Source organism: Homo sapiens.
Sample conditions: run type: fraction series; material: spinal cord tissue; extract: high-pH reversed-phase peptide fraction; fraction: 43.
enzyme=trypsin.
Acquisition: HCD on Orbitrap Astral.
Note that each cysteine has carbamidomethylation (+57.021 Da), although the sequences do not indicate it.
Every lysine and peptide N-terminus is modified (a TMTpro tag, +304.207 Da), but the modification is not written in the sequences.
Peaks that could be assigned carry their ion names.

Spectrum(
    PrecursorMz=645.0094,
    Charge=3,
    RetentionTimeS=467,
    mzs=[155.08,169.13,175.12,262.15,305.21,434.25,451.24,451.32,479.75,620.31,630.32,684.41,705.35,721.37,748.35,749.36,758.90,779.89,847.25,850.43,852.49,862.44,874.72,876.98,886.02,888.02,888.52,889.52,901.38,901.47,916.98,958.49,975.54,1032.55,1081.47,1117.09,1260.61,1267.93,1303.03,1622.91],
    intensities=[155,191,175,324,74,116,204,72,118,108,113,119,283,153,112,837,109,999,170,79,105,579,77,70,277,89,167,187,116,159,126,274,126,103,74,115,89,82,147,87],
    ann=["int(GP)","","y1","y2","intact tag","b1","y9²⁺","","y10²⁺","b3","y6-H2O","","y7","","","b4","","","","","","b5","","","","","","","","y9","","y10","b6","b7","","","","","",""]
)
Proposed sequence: EEGELIGPVGTGLDSR 99%
PTMs: only the fixed ones; Chemical formula: C76[13C]7H138N20[15N]2O30; Theoretical neutral mass: 1932.0125 Da; Intensity explained: 50%; Bonds covered: 9 of 15; Precursor neutral mass: 1932.006 Da